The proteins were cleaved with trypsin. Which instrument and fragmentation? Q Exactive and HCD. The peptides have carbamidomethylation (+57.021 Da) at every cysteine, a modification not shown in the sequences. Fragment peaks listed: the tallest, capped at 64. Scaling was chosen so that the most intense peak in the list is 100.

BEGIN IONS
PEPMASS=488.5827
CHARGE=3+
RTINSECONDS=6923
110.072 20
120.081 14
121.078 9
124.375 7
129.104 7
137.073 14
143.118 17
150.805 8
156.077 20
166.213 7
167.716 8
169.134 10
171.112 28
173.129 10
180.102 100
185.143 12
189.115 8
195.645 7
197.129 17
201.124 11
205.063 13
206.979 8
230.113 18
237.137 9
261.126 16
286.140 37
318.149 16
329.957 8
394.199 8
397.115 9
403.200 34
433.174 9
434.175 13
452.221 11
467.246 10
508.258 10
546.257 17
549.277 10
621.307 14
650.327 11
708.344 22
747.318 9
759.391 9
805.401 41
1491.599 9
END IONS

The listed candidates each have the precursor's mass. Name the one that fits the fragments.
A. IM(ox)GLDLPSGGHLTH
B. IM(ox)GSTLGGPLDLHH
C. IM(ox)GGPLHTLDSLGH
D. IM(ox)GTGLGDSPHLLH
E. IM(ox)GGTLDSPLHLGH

A.

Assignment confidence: near certain, 99%
Marked peaks: 805.401 -> y8, 286.140 -> int GLD, 403.200 -> y8++, 708.344 -> y7, 156.077 -> y1, 110.072 -> imm H, 197.129 -> b2-CH4SO, 546.257 -> b5, 261.126 -> b2, 318.149 -> b3, 621.307 -> y6, 467.246 -> p-CH4SO+++, 549.277 -> int PSGGHL, 508.258 -> y10-H2O++, 433.174 -> int M(ox)GLD, 394.199 -> y8-H2O++